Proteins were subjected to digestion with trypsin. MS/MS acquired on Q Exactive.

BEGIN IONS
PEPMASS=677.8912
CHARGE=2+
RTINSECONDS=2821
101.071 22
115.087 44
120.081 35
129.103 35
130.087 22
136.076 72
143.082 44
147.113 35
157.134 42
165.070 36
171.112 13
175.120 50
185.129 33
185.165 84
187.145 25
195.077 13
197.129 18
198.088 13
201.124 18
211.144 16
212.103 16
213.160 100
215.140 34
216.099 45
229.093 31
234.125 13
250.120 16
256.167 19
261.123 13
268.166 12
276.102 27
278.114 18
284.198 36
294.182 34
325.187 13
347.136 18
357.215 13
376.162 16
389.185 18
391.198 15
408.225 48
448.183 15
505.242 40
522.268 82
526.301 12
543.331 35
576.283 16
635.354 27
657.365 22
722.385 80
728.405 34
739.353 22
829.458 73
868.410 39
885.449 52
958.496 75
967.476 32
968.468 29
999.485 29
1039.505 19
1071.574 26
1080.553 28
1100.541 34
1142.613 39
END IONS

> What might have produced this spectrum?
VLALETANPSAIR
Probability: 99%
Other contenders: -

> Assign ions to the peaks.
m/z 175.12: y1
m/z 185.17: a2
m/z 213.16: b2
m/z 284.20: b3
m/z 526.30: y5-NH3
m/z 543.33: y5
m/z 657.37: y6
m/z 728.41: y7
m/z 829.46: y8
m/z 958.50: y9
m/z 1071.57: y10
m/z 1142.61: y11
Apparently also in the isolation window: AAITNYSINNFK [z=2] - b2 143.08, y1 147.11, b3 256.17, y2 294.18, b4 357.22, y3 408.23, y4 522.27, y5 635.35, y6 722.39, y7 885.45, y8 999.49, y9 1100.54